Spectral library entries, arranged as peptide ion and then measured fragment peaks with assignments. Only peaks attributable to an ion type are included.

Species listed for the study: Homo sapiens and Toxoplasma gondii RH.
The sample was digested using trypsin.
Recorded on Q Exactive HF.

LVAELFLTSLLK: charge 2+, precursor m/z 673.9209
120.081 3 immonium F
129.103 1 y1-H2O
147.113 2 y1
185.165 8 a2
213.160 4 b2
260.198 2 y2
284.197 2 b3
314.173 2 internal-AEL
561.361 4 y5
821.513 20 y7
934.606 12 y8
1063.632 10 y9
1134.676 100 y10
P(correct): 0.99